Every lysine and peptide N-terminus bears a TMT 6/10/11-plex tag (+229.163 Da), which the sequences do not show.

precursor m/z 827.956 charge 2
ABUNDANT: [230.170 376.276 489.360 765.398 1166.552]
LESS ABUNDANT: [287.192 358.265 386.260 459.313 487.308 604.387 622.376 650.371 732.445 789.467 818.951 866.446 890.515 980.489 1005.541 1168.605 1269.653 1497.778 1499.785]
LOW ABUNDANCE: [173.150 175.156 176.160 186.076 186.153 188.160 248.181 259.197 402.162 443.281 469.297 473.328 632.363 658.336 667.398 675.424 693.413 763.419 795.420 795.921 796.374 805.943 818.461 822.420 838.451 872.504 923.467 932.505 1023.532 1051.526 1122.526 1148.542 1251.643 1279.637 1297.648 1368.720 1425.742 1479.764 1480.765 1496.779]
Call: GVTYDTGGADIK - confident
Calculated monoisotopic mass: 1653.8979 Da; Share of listed intensity explained: 82%; Bond coverage: 11 of 11; From protein: Dipeptidase B, isoform A (Dip-B, Q9VFQ9); Position in protein: 257-268; Order taken from the database: none
Matched peaks:
489.360  y2+
765.398  b5+
230.170  whole tag
1166.552  b10+
376.276  y1+
890.515  y7+
386.260  b2+
358.265  a2+
487.308  b3+
287.192  b1+
789.467  y6+
1005.541  y8+
1269.653  y10+
604.387  y3+
650.371  b4+
818.951  precursor-H2O++
1168.605  y9+
622.376  a4+
980.489  b8+
866.446  b6+
459.313  a3+
732.445  y5+
923.467  b7+
1051.526  b9+
1279.637  b11+
675.424  y4+
259.197  a1+
1023.532  a9+
838.451  a6+
1148.542  b10-H2O+
469.297  b3-H2O+
1251.643  y10-H2O+
1368.720  y11+
872.504  y7-H2O+
632.363  b4-H2O+

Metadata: The sample material stems from Drosophila melanogaster. Conditions of this sample: run type: fraction series; strain: w1118; material: thorax (skeletal muscle), male; mixed conditions: age 1 week and 8 weeks; fraction: 12. The digestion used trypsin. Spectra from Orbitrap Fusion, fragmentation method HCD.